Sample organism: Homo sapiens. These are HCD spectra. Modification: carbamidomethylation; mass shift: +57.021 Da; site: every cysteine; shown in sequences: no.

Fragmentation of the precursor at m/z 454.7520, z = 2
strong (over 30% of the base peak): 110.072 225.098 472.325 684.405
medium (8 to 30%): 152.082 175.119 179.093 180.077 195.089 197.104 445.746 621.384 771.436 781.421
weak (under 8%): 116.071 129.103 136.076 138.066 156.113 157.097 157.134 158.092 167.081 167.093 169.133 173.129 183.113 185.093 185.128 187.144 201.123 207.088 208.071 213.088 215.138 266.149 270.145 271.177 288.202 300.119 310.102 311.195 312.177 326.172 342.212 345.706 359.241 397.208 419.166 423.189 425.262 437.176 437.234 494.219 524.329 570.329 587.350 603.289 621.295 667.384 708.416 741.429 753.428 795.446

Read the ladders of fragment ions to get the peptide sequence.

The neutral mass calculated from the precursor m/z 454.7520 and charge 2+ is 907.489 Da.

In the y series, reading runs from the C-terminus and begins at water plus a proton (19.018):
y1 175.119: +156.101 = R
y2 288.202: +113.083 = L/I
y3 359.241: +71.039 = A
y4 472.325: +113.084 = L/I
y5 587.350: +115.025 = D
y6 684.405: +97.055 = P
y7 771.436: +87.031 = S
The whole peptide (MH+) lies 137.06 above the last y ion, matching H

In the b series, reading runs from the N-terminus and begins at a proton (1.007):
b2 225.098: +224.091 = maybe H + S; order not shown
b4 437.176: +212.078 = maybe D + P; order not shown
b6 621.295: +184.119 = maybe A + L/I; order not shown
From the final b ion to the whole peptide (MH+ minus water): 269.19 = maybe L/I + R; order not shown

HSPDLAIR matches; calculated mass 907.488 Da. The mass differences alone cannot distinguish L from I.

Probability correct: 99%
Matched peaks: 110.072 Imm-H; 684.405 y6; 225.098 b2; 472.325 y4; 175.119 y1; 771.436 y7; 197.104 a2; 445.746 p-H2O(2+); 587.350 y5; 207.088 b2-H2O; 397.208 int(PDLA); 271.177 y2-NH3; 419.166 b4-H2O; 603.289 b6-H2O; 326.172 int(PDL); 359.241 y3; 158.092 y1-NH3; 667.384 y6-NH3; 570.329 y5-NH3; 213.088 int(PD); 185.093 int(SP); 157.097 int(SP-CO); 288.202 y2; 342.212 y3-NH3; 167.081 int(SP-H2O); 437.176 b4; 157.134 int(LA-CO); 621.295 b6; 185.128 int(LA); 300.119 int(SPD); 753.428 y7-H2O